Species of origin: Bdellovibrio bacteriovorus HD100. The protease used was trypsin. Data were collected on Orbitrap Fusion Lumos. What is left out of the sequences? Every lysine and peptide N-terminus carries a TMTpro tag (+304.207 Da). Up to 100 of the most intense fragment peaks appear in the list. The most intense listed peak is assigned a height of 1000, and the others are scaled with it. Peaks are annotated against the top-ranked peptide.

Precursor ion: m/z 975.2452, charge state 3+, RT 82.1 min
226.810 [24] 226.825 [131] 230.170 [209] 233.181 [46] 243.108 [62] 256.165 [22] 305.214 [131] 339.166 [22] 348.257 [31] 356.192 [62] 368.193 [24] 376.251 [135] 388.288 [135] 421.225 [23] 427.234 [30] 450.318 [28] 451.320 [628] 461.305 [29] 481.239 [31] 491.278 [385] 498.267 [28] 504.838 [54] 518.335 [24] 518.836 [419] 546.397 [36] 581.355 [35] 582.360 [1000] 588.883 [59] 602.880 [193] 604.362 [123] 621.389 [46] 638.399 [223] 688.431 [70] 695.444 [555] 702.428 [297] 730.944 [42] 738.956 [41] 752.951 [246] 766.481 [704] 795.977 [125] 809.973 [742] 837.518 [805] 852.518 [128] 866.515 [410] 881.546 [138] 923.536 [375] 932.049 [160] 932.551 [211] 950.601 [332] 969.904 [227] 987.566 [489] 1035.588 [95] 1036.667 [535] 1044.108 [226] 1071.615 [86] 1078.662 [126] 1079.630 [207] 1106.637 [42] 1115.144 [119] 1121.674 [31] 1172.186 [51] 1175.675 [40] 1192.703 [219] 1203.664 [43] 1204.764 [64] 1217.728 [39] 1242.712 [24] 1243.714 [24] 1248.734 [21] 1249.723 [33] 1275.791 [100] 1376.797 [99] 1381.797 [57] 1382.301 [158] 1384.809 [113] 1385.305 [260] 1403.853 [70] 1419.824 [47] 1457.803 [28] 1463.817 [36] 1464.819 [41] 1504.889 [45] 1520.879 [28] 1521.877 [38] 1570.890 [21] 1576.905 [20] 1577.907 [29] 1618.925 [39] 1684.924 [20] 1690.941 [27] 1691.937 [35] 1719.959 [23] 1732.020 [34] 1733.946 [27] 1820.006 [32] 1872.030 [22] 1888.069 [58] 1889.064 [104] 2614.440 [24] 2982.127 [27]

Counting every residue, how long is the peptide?
Peptide length = 19 residues.

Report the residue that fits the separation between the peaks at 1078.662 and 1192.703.
A difference of 114.041 is observed; it matches asparagine (N), residue mass 114.043.

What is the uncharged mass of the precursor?
Mass (neutral) 2922.714 Da, computed as (m/z − 1.00728) × 3.

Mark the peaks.
internal NQ at 243.108, internal LAA at 256.165, intact tag at 305.214, a1 at 348.257, internal INQ at 356.192, internal PAAQ at 368.193, b1 at 376.251, y1 at 451.320, b2 at 491.278, b4 2+ at 518.836, internal LK at 546.397, y2 at 582.360, b6 2+ at 602.880, b3 at 604.362, b7 2+ at 638.399, y3 at 695.444, b8 2+ at 702.428, b9 2+ at 752.951, y4 at 766.481, b10 2+ at 809.973, y5 at 837.518, b11 2+ at 866.515, b12 2+ at 923.536, y6 at 950.601, b13 2+ at 987.566, b14-NH3 2+ at 1035.588, b4 at 1036.667, b14 2+ at 1044.108, y7 at 1078.662, b15 2+ at 1079.630, b16-NH3 2+ at 1106.637, b16 2+ at 1115.144, y8-NH3 at 1175.675, y8 at 1192.703, b6 at 1204.764, b7 at 1275.791, b8 at 1403.853, y10 at 1419.824, b9 at 1504.889, y11 at 1520.879, y11 isotope at 1521.877, b10 at 1618.925, y13 at 1719.959, b11 at 1732.020, y15 at 1888.069, y15 isotope at 1889.064

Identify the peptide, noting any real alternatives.
ADLKPAAQTNINQLAAIMK [99%]

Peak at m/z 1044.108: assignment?
Peak m/z 1044.108 -> b14 2+: the first 14 residues (ADLKPAAQTNINQL), charge 2+.

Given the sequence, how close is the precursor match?
By calculation the m/z is 975.2455, which means an error of -0.3 ppm.